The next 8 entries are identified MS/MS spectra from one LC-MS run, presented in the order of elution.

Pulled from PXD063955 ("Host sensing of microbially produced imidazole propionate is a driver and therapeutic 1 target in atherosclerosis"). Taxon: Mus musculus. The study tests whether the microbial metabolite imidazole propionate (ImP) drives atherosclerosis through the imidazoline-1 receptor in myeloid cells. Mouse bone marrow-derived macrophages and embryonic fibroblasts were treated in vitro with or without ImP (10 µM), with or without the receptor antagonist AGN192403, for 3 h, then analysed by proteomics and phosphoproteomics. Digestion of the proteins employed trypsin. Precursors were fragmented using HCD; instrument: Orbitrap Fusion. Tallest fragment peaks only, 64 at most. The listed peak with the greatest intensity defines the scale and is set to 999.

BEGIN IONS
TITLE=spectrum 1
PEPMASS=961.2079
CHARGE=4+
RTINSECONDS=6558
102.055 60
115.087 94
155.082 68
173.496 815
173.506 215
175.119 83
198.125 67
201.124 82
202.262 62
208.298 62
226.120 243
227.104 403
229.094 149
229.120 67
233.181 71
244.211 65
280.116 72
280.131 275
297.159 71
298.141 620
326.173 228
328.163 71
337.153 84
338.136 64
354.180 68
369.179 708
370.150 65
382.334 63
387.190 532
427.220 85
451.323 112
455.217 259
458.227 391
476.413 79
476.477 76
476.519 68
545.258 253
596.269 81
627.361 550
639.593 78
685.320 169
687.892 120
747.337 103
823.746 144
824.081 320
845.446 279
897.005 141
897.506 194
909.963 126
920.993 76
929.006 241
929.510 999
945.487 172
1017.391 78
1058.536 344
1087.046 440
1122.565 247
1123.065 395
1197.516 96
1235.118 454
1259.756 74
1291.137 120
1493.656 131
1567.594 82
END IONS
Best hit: [Acetyl]-ATTAASSASEPEVEPQAGPEAEGEEDEAK[TMTpro]PAGVQR (confidence 90%)
Fragment matches:
- 102.06: Imm-E
- 155.08: internal-GP
- 175.12: y1
- 198.13: internal-PQ-28
- 201.12: internal-EV-28
- 226.12: internal-PQ
- 227.10: internal-EP
- 229.12: internal-EV
- 297.16: internal-PQA
- 298.14: b3-18
- 326.17: internal-PEV
- 354.18: internal-PQAG
- 369.18: b4-18
- 387.19: b4
- 455.22: internal-EPEV
- 458.23: b5
- 545.26: b6
- 627.36: y6
- 685.32: b8-18
- 687.89: y10^2
- 823.75: y21^3
- 824.08: y21^3 M+1
- 845.45: y13^2
- 909.96: y14^2
- 945.49: y15^2
- 1058.54: y17^2
- 1087.05: y18^2
- 1122.57: y19^2
- 1123.07: y19^2 M+1
- 1235.12: y21^2
- 1259.76: y9
- 1291.14: y22-17^2

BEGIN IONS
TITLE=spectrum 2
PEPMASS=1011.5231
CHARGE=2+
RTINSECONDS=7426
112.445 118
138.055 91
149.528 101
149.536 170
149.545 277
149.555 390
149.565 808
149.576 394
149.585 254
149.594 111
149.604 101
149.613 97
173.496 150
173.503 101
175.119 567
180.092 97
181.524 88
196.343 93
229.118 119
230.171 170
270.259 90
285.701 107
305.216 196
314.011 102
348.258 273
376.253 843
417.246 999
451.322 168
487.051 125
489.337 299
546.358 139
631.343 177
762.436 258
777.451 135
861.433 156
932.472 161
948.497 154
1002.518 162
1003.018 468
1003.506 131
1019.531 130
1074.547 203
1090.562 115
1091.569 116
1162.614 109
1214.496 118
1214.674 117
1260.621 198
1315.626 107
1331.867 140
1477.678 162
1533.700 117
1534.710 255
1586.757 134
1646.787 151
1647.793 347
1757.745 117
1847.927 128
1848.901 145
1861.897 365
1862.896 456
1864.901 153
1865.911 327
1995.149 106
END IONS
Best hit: [TMTpro]-ALGSEGEAAATEVDLER (confidence 99%)
Fragment matches:
- 175.12: y1
- 229.12: internal-EV
- 305.22: whole tag
- 348.26: a1
- 376.25: b1
- 417.25: y3
- 489.34: b2
- 546.36: b3
- 631.34: y5
- 762.44: b5
- 861.43: y7
- 932.47: y8
- 948.50: b7
- 1002.52: precursor-18^2
- 1003.02: precursor-17^2
- 1003.51: y9
- 1019.53: b8
- 1074.55: y10
- 1090.56: b9
- 1091.57: b9 M+1
- 1260.62: y12
- 1533.70: y15
- 1646.79: y16
- 1847.93: b16

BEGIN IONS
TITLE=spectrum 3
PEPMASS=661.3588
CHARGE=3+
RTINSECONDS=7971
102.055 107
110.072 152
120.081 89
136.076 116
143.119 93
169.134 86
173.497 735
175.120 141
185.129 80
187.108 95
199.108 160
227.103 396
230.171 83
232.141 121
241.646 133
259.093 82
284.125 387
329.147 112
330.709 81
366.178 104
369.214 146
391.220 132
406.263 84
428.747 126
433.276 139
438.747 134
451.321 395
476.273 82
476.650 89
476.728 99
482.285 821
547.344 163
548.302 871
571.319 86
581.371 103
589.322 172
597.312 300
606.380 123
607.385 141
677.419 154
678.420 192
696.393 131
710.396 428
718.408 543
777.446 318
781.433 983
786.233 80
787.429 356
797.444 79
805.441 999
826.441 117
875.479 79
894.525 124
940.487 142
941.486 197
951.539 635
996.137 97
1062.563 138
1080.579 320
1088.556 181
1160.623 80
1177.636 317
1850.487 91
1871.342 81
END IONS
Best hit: [TMTpro]-QDLGSPEGIALDHLGR (confidence 99%)
Fragment matches:
- 102.06: Imm-E
- 110.07: Imm-H
- 175.12: y1
- 185.13: internal-IA
- 199.11: internal-PE-28
- 227.10: internal-PE
- 232.14: y2
- 241.65: y4^2
- 284.13: internal-PEG
- 366.18: internal-LDH
- 391.22: y7^2
- 433.28: b1
- 476.27: y9^2
- 482.29: y4
- 548.30: b2
- 589.32: y11^2
- 597.31: y5
- 710.40: y6
- 718.41: b4
- 777.45: a5
- 781.43: y7
- 787.43: b5-18
- 805.44: b5
- 894.53: y8
- 951.54: y9
- 1062.56: y10-18
- 1080.58: y10
- 1088.56: b8
- 1177.64: y11

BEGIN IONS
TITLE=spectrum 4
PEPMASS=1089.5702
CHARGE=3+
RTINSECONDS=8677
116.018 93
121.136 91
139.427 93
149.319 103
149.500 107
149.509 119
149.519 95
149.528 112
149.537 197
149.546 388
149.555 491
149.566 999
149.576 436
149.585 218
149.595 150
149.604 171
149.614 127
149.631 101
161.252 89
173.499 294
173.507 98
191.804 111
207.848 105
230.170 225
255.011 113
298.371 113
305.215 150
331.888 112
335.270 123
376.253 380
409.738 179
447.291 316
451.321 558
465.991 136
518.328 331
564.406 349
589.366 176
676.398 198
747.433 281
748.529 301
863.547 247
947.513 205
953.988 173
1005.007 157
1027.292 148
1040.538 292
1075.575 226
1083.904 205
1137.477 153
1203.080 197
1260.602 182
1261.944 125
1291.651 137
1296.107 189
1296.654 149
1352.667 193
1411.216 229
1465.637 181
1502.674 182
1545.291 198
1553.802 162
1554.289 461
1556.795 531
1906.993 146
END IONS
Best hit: [TMTpro]-AAAASAAEAGIATPGTEGERDSDDALLK[TMTpro] (confidence 90%)
Fragment matches:
- 305.22: whole tag
- 376.25: b1
- 447.29: b2
- 451.32: y1
- 518.33: b3
- 564.41: y2
- 589.37: b4
- 676.40: b5
- 747.43: b6
- 748.53: y4
- 863.55: y5
- 947.51: b8
- 953.99: y15^2
- 1075.58: b10
- 1083.90: precursor-17^3

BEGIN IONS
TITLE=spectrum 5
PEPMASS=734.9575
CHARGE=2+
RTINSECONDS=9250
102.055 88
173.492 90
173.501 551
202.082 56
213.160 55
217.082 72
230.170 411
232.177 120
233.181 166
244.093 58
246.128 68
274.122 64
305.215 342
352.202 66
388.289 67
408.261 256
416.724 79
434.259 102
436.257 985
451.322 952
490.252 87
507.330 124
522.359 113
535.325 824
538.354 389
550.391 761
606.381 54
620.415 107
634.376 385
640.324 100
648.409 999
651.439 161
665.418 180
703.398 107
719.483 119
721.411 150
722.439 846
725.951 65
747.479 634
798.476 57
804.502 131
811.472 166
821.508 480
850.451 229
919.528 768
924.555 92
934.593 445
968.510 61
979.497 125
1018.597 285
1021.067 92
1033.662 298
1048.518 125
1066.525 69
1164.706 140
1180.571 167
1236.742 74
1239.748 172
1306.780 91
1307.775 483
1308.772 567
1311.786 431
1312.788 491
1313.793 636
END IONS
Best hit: [TMTpro]-MVLVGDVK[TMTpro] (confidence 99%)
Fragment matches:
- 213.16: internal-VL
- 305.22: whole tag
- 408.26: a1
- 436.26: b1
- 451.32: y1
- 507.33: a2
- 535.33: b2
- 550.39: y2
- 620.42: a3
- 648.41: b3
- 665.42: y3
- 719.48: a4
- 722.44: y4
- 725.95: precursor-18^2
- 747.48: b4
- 804.50: b5
- 821.51: y5
- 919.53: b6
- 934.59: y6
- 1018.60: b7
- 1033.66: y7
Apparently also in the isolation window: [TMTpro]-ETVSEESNVLC[Carbamidomethyl]LSK[TMTpro], charge 3, m/z 735.06; its peaks: y2 538.35, b3 634.38, y3 651.44, b4 721.41, y4 811.47, b5 850.45, y5 924.56, b6 979.50, b7 1066.53, b8 1180.57

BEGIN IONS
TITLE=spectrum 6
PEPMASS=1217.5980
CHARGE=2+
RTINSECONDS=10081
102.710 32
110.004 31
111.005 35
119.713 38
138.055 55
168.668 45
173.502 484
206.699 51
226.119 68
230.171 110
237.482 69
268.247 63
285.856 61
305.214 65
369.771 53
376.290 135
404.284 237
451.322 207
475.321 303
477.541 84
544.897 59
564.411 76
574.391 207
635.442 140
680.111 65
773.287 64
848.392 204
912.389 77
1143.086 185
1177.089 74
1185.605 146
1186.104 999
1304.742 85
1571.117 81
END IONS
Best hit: [Acetyl]-M[Oxidation]ERPQPDSMPQDLSEALK[TMTpro] (confidence 85%); alternatively [Acetyl]-MERPQPDSM[Oxidation]PQDLSEALK[TMTpro] (confidence 5%)
Fragment matches, taking the likeliest candidate:
- 305.21: whole tag
- 451.32: y1
- 564.41: y2
- 635.44: y3
- 848.39: b7-64
- 912.39: b7
- 1185.61: precursor-64^2
- 1304.74: y9

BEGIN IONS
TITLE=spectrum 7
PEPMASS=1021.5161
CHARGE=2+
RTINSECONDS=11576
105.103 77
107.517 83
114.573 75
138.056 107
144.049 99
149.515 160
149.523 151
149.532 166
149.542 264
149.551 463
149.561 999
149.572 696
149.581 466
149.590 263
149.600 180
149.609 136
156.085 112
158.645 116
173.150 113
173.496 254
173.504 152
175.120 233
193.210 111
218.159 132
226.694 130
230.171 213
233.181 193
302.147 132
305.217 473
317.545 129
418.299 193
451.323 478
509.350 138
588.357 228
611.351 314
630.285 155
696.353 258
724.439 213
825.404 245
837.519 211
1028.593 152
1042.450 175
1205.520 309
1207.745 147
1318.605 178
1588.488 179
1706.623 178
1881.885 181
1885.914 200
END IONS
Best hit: [TMTpro]-DFEEGC[Carbamidomethyl]YLLC[Carbamidomethyl]K[TMTpro] (confidence 99%)
Fragment matches:
- 305.22: whole tag
- 451.32: y1
- 611.35: y2
- 696.35: b3
- 724.44: y3
- 825.40: b4
- 837.52: y4
- 1042.45: b6
- 1205.52: b7
- 1318.61: b8

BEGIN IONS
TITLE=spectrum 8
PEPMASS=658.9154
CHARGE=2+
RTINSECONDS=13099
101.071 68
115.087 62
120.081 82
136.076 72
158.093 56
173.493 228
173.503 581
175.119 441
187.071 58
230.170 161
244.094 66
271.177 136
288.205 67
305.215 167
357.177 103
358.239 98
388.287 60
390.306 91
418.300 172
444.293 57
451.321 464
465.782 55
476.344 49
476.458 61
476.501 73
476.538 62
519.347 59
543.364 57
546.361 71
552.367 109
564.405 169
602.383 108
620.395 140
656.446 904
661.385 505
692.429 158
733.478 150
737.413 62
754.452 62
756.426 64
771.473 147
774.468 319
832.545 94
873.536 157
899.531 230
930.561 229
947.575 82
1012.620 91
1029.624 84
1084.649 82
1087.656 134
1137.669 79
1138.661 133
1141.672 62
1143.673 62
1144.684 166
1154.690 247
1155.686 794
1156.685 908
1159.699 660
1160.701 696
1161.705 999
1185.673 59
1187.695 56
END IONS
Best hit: [TMTpro]-IQDIVGVLR (confidence 99%)
Fragment matches:
- 101.07: Imm-Q
- 158.09: y1-17
- 175.12: y1
- 271.18: y2-17
- 288.21: y2
- 305.22: whole tag
- 357.18: internal-QDI
- 390.31: a1
- 418.30: b1
- 444.29: y4
- 543.36: y5
- 546.36: b2
- 656.45: y6
- 661.39: b3
- 754.45: y7-17
- 771.47: y7
- 774.47: b4
- 873.54: b5
- 899.53: y8
- 930.56: b6
- 1029.62: b7